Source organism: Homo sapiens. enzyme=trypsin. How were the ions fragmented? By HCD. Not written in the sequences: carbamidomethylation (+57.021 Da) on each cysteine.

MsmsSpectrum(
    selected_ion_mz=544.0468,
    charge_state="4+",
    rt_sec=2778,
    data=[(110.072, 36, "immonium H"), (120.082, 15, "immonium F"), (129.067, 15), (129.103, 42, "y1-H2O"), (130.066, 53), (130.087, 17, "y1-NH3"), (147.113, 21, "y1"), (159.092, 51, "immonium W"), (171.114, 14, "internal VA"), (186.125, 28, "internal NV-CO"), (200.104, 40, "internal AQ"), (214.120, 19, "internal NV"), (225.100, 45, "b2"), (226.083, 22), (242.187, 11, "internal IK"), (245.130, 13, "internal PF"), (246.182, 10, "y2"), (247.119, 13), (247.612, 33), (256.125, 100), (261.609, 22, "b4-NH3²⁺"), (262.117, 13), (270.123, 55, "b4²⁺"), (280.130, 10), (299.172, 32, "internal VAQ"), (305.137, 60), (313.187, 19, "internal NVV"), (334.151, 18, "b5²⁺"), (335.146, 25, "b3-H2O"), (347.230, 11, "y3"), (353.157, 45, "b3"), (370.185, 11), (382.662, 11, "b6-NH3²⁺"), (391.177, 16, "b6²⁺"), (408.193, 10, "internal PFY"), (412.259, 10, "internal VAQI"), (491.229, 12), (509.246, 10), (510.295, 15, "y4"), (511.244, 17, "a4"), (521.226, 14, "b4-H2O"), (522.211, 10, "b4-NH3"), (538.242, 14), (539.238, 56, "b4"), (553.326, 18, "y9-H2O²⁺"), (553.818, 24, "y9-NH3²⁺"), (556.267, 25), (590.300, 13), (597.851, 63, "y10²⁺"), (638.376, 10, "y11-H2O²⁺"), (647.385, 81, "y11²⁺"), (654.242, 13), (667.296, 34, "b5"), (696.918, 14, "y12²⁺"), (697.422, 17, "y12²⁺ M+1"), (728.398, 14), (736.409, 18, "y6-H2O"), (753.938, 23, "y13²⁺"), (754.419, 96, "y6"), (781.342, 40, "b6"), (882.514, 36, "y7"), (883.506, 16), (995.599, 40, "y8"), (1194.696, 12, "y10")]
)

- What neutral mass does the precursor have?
  The calculation (m/z − 1.00728) × 4 returns 2172.158 Da.

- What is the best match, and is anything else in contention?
  HSQWQNVVAQIKPFYTVK
P(correct): 0.99

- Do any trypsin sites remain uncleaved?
  It has none.

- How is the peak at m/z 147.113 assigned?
  Peak at m/z 147.113, assigned y1: the last residue (K), charge 1+.

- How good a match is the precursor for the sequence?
  m/z (calc) = 544.0443; error = +4.6 ppm.

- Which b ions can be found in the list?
  b2, b3, b4, b5 and b6.